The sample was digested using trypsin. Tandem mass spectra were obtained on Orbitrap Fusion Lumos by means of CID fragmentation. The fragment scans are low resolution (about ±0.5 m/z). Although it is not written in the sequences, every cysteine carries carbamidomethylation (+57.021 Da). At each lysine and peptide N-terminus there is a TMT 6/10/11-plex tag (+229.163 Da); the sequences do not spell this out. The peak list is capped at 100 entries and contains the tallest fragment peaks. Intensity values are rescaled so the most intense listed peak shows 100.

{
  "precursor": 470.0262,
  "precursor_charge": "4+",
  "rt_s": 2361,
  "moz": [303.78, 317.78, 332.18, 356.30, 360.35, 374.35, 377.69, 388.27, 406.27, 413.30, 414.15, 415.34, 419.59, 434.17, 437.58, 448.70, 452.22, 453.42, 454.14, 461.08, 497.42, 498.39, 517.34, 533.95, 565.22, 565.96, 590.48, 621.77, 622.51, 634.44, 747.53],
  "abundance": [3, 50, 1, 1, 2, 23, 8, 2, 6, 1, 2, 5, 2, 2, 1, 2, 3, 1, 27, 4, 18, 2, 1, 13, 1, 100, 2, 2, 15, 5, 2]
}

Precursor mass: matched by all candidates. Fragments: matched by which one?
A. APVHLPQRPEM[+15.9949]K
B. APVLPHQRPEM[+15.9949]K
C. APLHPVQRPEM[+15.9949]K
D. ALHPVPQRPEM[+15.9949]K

Answer A: APVHLPQRPEM[+15.9949]K. b and y ion matches: 14 for A, 7 for B, 4 for C and 9 for D.

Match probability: 99%
Peak identities:
317.78  b4^2
374.35  b5^2
377.69  y7^3
415.34  y8^3
461.08  y9^3
497.42  b3
498.39  b3 isotope
565.96  y7^2
622.51  y8^2